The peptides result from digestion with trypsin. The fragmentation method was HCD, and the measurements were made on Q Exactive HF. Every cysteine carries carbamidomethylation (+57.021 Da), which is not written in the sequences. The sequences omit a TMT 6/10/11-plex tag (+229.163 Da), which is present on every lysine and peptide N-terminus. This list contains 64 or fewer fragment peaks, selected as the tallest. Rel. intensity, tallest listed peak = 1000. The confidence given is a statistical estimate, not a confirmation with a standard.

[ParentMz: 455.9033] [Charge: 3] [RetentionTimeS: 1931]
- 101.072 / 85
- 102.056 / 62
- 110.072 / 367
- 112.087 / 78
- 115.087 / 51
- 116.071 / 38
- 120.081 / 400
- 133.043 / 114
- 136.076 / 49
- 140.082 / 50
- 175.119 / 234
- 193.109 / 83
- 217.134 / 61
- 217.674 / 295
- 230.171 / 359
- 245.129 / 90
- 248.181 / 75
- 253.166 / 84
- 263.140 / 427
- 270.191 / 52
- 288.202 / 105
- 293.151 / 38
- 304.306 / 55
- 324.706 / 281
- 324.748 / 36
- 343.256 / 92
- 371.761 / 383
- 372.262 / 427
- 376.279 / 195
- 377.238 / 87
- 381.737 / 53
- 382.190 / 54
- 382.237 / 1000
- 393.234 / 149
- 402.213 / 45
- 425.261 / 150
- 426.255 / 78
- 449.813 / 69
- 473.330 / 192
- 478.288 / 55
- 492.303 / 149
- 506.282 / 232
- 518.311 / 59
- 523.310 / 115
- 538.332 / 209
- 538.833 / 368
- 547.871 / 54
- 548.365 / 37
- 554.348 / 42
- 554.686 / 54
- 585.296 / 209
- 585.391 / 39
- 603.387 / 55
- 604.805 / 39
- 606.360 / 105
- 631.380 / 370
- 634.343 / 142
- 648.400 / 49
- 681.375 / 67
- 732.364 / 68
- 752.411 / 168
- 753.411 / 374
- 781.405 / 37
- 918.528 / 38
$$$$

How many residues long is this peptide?
Residue count: 8.

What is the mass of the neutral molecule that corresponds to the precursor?
1364.688 Da, the result of (m/z minus 1.00728) times 3.

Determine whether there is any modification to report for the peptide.
Nope.

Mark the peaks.
101.072 [Imm-Q], 102.056 [Imm-E], 110.072 [Imm-H], 112.087 [Imm-R-NH3], 120.081 [Imm-F], 133.043 [Imm-C(cam)], 175.119 [y1+], 230.171 [whole tag], 270.191 [y2-H2O+], 288.202 [y2+], 293.151 [y4++], 377.238 [b1+], 425.261 [y3+], 478.288 [a2+], 506.282 [b2+], 585.296 [y4+], 634.343 [b3+], 732.364 [y5+], 753.411 [a4+], 781.405 [b4+]

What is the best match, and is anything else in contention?
FEQFCHLR
ID confidence: high
Also possible: n/a

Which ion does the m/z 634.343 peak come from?
Identity of m/z 634.343: b3+ - the first 3 residues (FEQ), charge 1+.

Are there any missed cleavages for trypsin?
It has none.